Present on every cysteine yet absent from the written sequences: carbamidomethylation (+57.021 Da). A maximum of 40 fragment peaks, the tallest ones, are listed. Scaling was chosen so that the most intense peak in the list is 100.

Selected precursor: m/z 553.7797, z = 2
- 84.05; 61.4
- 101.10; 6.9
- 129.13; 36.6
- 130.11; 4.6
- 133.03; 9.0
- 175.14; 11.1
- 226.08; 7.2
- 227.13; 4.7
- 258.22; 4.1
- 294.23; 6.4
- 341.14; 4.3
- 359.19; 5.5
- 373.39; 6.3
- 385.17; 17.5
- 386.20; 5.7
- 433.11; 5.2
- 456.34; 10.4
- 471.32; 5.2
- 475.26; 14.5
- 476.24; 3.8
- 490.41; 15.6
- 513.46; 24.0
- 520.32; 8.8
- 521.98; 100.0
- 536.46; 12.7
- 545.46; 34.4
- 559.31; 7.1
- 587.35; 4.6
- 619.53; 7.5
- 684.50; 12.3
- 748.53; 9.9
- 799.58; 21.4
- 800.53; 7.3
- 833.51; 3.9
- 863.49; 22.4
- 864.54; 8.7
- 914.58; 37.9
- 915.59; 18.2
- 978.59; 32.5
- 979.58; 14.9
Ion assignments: {"y1+": 175.14, "y3+": 373.39, "y4+": 520.32, "y5+": 619.53, "y6+": 748.53, "y7+": 863.49, "y8+": 978.59, "b3+": 359.19, "b5+": 587.35, "b5++": 294.23, "b7+": 833.51, "b2-H2O+": 226.08, "b3-H2O+": 341.14, "b4-NH3+": 471.32, "b8-H2O+": 914.58, "a1+": 101.10, "a5+": 559.31, "y7+ iso1": 864.54, "y8+ iso1": 979.58}
What it could be:
  KDDEVM[Oxidation]VVR	99%
Modified residues: oxidation on M6
Precursor mass error: +1.0 ppm
Explained intensity: 33%
Bonds covered: 8 of 8
Source protein: Ribosomal protein RPL26 (RPL26, A0A125YI80)
Location: 51-59
Residues the ladder does not order: none

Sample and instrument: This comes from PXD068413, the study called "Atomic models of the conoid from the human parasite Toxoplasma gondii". Taxonomy: Toxoplasma gondii. Digestion enzyme: trypsin. MS/MS acquired on Orbitrap Eclipse. The fragment scans are low resolution (about ±0.5 m/z).